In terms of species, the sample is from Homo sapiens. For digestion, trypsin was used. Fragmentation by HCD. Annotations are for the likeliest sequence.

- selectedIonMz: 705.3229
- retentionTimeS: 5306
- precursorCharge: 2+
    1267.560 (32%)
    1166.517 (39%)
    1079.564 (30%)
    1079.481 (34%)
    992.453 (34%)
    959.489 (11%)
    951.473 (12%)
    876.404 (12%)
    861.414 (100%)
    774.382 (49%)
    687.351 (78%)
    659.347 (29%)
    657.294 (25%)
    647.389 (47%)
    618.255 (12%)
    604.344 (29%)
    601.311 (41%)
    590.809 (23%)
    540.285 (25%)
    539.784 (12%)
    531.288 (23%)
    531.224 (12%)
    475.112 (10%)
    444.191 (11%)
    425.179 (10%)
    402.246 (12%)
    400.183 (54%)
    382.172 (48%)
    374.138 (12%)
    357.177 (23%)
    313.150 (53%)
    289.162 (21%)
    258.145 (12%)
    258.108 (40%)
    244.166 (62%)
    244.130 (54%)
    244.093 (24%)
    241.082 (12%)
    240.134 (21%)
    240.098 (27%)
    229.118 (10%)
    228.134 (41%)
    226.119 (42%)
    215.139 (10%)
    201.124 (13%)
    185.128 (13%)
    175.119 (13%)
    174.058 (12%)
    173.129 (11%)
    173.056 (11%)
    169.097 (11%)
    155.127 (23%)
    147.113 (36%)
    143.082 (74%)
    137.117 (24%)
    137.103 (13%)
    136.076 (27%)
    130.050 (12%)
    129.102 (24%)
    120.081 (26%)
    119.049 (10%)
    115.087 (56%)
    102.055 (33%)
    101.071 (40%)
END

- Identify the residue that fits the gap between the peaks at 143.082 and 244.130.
  The match is threonine (T): gap 101.048, residue mass 101.048.

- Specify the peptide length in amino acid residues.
  A total of 13 residues.

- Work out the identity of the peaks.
  y1 +K: 147.113
y2 +P: 244.166
y6: 687.351
y7 +S: 774.382
y8 +S: 861.414
y9 +M: 992.453
y10 +S: 1079.481
y11 +S: 1166.517
y12 +T: 1267.560
b1 +[+43.0058]-V: 143.082
b2 +T: 244.130
y1-H2O: 129.102
b2-H2O: 226.119
b3-H2O: 313.150
b4-H2O: 400.183
b5-H2O: 531.224
b6-H2O: 618.255
a1: 115.087
int(PSMQ): 444.191
immonium Q: 101.071

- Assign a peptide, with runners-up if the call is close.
  [+43.0058]-VTSSMSSPSMQPK
ID confidence: 0.99
Other possibilities: none

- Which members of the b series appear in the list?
  b1 and b2.

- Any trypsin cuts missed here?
  No, none.

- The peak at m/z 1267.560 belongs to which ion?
  m/z 1267.560 is due to y12, that is, the last 12 residues (TSSMSSPSMQPK), charge 1+.